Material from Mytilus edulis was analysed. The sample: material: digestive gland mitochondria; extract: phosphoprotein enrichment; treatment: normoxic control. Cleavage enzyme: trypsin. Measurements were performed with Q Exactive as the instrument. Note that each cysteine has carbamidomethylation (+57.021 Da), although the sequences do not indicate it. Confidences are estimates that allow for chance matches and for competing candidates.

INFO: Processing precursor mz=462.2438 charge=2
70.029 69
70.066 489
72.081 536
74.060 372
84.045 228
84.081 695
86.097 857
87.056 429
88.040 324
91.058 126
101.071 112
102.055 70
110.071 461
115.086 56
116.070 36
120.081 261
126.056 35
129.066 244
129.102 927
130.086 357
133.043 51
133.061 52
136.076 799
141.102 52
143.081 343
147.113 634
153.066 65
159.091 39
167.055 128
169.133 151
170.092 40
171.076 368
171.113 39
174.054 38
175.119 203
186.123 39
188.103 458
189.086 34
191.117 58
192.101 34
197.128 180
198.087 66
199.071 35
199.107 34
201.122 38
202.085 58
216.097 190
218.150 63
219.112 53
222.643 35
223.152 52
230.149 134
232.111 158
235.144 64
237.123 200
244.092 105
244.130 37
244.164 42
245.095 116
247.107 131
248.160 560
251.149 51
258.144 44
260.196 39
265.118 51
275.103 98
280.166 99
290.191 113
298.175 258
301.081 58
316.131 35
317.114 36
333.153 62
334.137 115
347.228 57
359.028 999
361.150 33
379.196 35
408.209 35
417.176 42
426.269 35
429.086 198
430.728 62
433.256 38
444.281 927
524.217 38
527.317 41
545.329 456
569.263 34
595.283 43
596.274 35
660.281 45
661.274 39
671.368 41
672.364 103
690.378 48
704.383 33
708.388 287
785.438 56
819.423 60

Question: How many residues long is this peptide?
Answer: 8 amino acid residues.

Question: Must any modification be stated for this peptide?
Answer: Negative.

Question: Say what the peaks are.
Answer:
Imm-P: 70.066
Imm-V: 72.081
Imm-T: 74.060
Imm-K-NH3: 84.081
a1: 87.056
y1-H2O: 129.102
y1-NH3: 130.086
Imm-Y: 136.076
y1: 147.113
a2: 188.103
b2-H2O: 198.087
b2-NH3: 199.071
b2: 216.097
y4^2: 222.643
y2-H2O: 230.149
y2: 248.160
internal TPV-H2O: 280.166
internal TPV: 298.175
y3: 347.228
b3-H2O: 361.150
y4-H2O: 426.269
y4: 444.281
y5-H2O: 527.317
y5: 545.329
y6-H2O: 690.378
y6: 708.388

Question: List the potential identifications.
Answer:
1. NTYTPVTK (confident, 99%)

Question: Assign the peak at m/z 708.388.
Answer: Ion y6 is the peak at m/z 708.388: the last 6 residues (YTPVTK), charge 1+.

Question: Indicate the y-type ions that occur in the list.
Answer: y1, y2, y3, y4, y5 and y6.

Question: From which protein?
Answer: NCEH1 (MEDL_63709, A0A8S3V6G0), residues 238 to 245 (shared; other genes: 2).